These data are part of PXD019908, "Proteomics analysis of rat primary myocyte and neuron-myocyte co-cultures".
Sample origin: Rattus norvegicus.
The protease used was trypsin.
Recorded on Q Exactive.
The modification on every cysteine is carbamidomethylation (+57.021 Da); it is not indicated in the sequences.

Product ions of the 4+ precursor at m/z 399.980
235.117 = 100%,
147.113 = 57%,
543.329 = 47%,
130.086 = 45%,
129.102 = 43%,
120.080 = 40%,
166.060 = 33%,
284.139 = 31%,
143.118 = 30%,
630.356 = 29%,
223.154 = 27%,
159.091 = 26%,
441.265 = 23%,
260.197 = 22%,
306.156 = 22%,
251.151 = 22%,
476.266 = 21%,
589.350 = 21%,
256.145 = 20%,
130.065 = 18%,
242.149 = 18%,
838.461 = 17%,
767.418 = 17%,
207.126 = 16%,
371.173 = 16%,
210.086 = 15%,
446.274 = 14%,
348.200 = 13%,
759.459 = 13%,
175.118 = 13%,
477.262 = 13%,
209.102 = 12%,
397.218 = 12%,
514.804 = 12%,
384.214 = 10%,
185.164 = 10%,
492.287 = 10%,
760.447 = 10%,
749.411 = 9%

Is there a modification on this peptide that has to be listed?
No, nothing to report.

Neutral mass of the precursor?
It comes to 1595.891 Da, via (m/z − 1.00728) × 4.

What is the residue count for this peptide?
14 amino acid residues.

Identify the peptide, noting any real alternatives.
APHIQLVAHSPWLK
How sure: very high

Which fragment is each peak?
147.113: y1
260.197: y2
446.274: y3
543.329: y4
630.356: y5
767.418: y6
384.214: y6 2+
838.461: y7
306.156: b3
759.459: b7
129.102: y1-H2O
130.086: y1-NH3
749.411: y6-H2O
348.200: internal PHI
371.173: internal SPW
589.350: internal PHIQL
159.091: W immonium

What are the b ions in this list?
b3 and b7.

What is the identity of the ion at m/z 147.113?
m/z 147.113 is labelled y1, which refers to the last residue (K), charge 1+.

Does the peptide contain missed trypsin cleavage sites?
None present.